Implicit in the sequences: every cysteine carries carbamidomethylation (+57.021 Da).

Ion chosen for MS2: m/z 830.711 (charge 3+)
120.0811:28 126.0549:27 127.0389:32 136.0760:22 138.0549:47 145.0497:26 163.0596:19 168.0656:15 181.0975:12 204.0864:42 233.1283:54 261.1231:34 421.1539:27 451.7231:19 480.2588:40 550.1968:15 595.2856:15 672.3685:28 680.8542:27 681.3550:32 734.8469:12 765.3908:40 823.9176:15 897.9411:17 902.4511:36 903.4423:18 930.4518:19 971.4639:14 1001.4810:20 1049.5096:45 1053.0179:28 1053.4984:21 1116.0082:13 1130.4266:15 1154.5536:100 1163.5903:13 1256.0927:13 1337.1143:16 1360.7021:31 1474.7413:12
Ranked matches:
- PYCEFM[Oxidation]TANPTIFHAVDGFTR, probability 99%
Mods: oxidation on M6; Molecular formula: C112H160N28O33S2; Explained intensity: 48%; Cleavages seen: 11 of 20; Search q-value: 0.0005; From protein: DNA, SC102 (AO090102000599, Q2U9Z9); Location: 80-100; Observed mass: 2489.111 Da; Stretches of unproven order: P1-Y2, F5-M6, T7-A8, P10-I12, A15-V16, G18-R21
Peak labels:
- 120.0811: immonium F
- 136.0760: immonium Y
- 233.1283: a_2+
- 261.1231: b_2+
- 421.1539: b_3+
- 451.7231: y_8++
- 480.2588: y_4+
- 550.1968: b_4+
- 595.2856: y_5+
- 680.8542: y_12++
- 681.3550: y_12++ isotope
- 765.3908: y_7+
- 823.9176: y_15++
- 902.4511: y_8+
- 1049.5096: y_9+
- 1130.4266: b_9+
- 1360.7021: y_12+
- 1474.7413: y_13+

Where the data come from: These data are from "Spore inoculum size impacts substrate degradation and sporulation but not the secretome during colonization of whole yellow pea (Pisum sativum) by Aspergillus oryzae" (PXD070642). The study covers Lathyrus oleraceus and Aspergillus oryzae RIB40. Aqueous extracts of colonized peas; SDC lysis, TCEP/CAA reduction-alkylation, Lys-C/trypsin digestion, C18 cleanup; nanoLC C18 85 min gradient, Orbitrap Exploris 480 DDA HCD, technical triplicates. Conditions of this sample: material: aqueous extract of colonized pea; time: 7 days; medium: whole yellow pea (solid-state fermentation). Peptides were produced with trypsin as the protease. Recorded on Orbitrap Exploris 480.